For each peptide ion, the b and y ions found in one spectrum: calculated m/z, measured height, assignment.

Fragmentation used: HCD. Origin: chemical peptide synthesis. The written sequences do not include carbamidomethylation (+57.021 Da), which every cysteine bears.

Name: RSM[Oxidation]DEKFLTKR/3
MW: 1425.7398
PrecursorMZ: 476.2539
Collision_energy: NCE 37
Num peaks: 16
175.119 50 y_1+
244.140 2 b_2+
259.176 4 y_4++
303.214 11 y_2+
332.711 8 y_5++
391.176 6 b_3+
396.758 3 y_6++
404.262 56 y_3+
455.708 5 b_7++
461.279 5 y_7++
506.203 37 b_4+
517.346 88 y_4+
635.245 24 b_5+
664.414 100 y_5+
763.340 9 b_6+
792.509 7 y_6+

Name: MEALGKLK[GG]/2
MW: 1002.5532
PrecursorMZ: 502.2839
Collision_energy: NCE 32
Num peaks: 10
261.090 84 b_2+
261.156 21 y_1+
332.127 51 b_3+
336.724 3 y_5++
374.240 29 y_2+
502.335 41 y_3+
559.356 75 y_4+
672.440 42 y_5+
743.477 100 y_6+
872.520 21 y_7+

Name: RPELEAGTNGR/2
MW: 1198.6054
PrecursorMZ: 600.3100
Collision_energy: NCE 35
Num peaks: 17
175.119 25 y_1+
232.140 8 y_2+
254.161 23 b_2+
383.204 27 b_3+
504.252 7 y_5+
522.259 20 y_10++
575.290 38 y_6+
625.330 23 b_5+
696.367 20 b_6+
704.332 21 y_7+
753.389 24 b_7+
817.416 41 y_8+
854.437 20 b_8+
946.459 29 y_9+
968.480 12 b_9+
1025.501 10 b_10+
1043.512 100 y_10+

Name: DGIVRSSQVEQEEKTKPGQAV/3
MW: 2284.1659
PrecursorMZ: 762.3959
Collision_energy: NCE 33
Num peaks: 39
118.086 11 y_1+
173.056 2 b_2+
189.123 13 y_2+
286.140 16 b_3+
317.182 2 y_3+
385.208 7 b_4+
414.751 9 y_8++
422.220 22 b_8++
471.256 87 y_5+
471.754 11 b_9++
536.275 13 b_10++
541.309 11 b_5+
543.793 4 y_10++
599.351 24 y_6+
607.822 11 y_11++
628.341 7 b_6+
664.826 7 b_12++
672.344 7 y_12++
700.399 36 y_7+
715.373 16 b_7+
828.494 24 y_8+
843.432 100 b_8+
843.918 13 b_15++
872.939 4 y_16++
907.966 13 b_16++
942.500 64 b_9+
950.990 4 y_17++
956.492 11 b_17++
957.536 24 y_9+
985.003 4 b_18++
1000.524 4 y_18++
1049.032 7 b_19++
1071.543 58 b_10+
1084.551 2 b_20++
1086.579 13 y_10+
1199.601 9 b_11+
1214.638 7 y_11+
1328.644 7 b_12+
1457.687 4 b_13+

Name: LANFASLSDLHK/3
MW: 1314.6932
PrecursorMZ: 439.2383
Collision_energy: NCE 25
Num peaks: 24
147.113 12 y_1+
185.128 67 b_2+
199.132 3 y_3++
256.645 1 y_4++
284.172 21 y_2+
299.171 18 b_3+
300.161 15 y_5++
356.703 12 y_6++
397.256 19 y_3+
400.219 18 y_7++
435.738 20 y_8++
446.240 17 b_4+
509.272 44 y_9++
512.283 20 y_4+
517.277 7 b_5+
566.293 85 y_10++
585.301 1 b_11++
599.315 100 y_5+
601.812 94 y_11++
604.309 8 b_6+
712.399 32 y_6+
799.431 81 y_7+
870.468 63 y_8+
1017.536 10 y_9+

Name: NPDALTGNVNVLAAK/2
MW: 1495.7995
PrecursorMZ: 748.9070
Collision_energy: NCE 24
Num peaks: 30
147.113 6 y_1+
212.103 23 b_2+
218.150 13 y_2+
289.187 18 y_3+
327.130 10 b_3+
398.167 55 b_4+
402.271 16 y_4+
493.785 2 y_10++
501.340 4 y_5+
511.251 38 b_5+
550.327 2 y_11++
612.299 24 b_6+
615.382 15 y_6+
643.359 2 y_13++
669.320 4 b_7+
691.886 41 y_14++
714.451 8 y_7+
783.363 3 b_8+
828.494 14 y_8+
882.432 5 b_9+
885.515 78 y_9+
986.563 100 y_10+
996.474 2 b_10+
1095.543 7 b_11+
1099.647 44 y_11+
1170.684 25 y_12+
1208.627 4 b_12+
1279.664 3 b_13+
1285.711 9 y_13+
1350.701 1 b_14+

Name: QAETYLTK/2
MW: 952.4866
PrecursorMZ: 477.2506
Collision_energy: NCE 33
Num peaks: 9
147.113 73 y_1+
200.103 27 b_2+
248.160 100 y_2+
329.146 3 b_3+
361.245 45 y_3+
524.308 37 y_4+
625.356 43 y_5+
754.398 31 y_6+
825.435 15 y_7+

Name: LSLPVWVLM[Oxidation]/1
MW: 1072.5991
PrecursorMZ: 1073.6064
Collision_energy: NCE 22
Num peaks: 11
279.137 7 y_2+
314.207 2 b_3+
378.206 3 y_3+
411.260 2 b_4+
510.329 7 b_5+
564.285 49 y_4+
696.408 34 b_6+
760.406 100 y_6+
795.476 78 b_7+
873.490 17 y_7+
908.560 30 b_8+

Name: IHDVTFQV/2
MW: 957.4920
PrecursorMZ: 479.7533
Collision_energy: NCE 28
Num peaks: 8
118.086 69 y_1+
246.145 15 y_2+
251.150 27 b_2+
366.177 24 b_3+
465.246 34 b_4+
566.293 100 b_5+
713.362 78 b_6+
841.420 41 b_7+

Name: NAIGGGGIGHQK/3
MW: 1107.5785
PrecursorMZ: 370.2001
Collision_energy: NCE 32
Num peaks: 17
147.113 30 y_1+
186.087 38 b_2+
235.130 5 y_4++
275.171 27 y_2+
291.672 8 y_5++
299.171 11 b_3+
320.182 16 y_6++
348.693 34 y_7++
377.204 29 y_8++
405.714 19 y_9++
412.230 27 y_3+
469.252 100 y_4+
582.336 14 y_5+
639.357 21 y_6+
696.379 22 y_7+
753.400 12 y_8+
810.422 58 y_9+

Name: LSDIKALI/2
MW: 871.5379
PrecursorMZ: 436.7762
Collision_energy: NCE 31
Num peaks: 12
132.102 100 y_1+
201.123 49 b_2+
245.186 4 y_2+
316.150 23 b_3+
429.234 6 b_4+
444.318 36 y_4+
557.329 7 b_5+
557.402 12 y_5+
628.366 63 b_6+
672.429 19 y_6+
741.451 27 b_7+
759.461 31 y_7+